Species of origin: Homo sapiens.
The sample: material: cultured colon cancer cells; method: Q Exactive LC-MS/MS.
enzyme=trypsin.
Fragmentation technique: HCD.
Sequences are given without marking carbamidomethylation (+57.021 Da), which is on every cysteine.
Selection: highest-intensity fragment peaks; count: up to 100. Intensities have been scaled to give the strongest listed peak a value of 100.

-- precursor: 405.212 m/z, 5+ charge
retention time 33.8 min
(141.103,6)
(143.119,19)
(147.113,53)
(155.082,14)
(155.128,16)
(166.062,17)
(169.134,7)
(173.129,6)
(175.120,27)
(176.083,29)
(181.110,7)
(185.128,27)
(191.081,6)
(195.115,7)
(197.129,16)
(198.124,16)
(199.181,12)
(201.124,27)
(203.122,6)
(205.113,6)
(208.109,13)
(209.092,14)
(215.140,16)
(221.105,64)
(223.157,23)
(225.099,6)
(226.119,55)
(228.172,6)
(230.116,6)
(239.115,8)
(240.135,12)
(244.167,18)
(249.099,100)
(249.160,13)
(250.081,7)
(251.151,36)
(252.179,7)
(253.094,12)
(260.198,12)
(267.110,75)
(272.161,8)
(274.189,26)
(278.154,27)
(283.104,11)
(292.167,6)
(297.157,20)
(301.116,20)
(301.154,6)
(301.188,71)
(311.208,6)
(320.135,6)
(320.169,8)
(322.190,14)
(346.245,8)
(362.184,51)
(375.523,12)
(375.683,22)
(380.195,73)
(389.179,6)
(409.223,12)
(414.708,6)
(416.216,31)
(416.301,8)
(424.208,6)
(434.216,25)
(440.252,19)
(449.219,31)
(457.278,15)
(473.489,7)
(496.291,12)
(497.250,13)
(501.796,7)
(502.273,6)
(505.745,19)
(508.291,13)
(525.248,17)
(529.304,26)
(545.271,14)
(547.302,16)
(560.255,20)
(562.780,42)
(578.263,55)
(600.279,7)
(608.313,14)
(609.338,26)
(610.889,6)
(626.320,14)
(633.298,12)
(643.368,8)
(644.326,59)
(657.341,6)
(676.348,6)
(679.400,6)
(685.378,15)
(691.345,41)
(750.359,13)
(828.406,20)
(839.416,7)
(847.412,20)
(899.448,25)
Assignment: IEHLYKNPQAHIEGNMK
Probability: 0.99
Mods: none | Share of listed intensity explained: 31% | Bonds covered: 9 of 16 | Organism: Homo sapiens | Neutral mass: 2021.024 Da | Order not shown by the fragments: I1-H3, L4-N7, P8-Q9, G14-N15
Fragment annotation: [(380.20, "b3"), (578.26, "y5"), (147.11, "y1"), (362.18, "b3-18"), (562.78, "y10^2+"), (691.35, "y6"), (449.22, "y4"), (278.15, "y2"), (899.45, "y8"), (434.22, "int(PQAH)"), (297.16, "int(PQA)"), (828.41, "y7"), (560.26, "y5-18"), (301.12, "int(EGN)"), (505.75, "y9-17^2+"), (215.14, "a2"), (547.30, "int(PQAHI)"), (322.19, "int(AHI)"), (375.52, "y10^3+"), (283.10, "int(EGN-18)"), (676.35, "int(PQAHIE)"), (414.71, "y7^2+"), (657.34, "b11-18^2+")]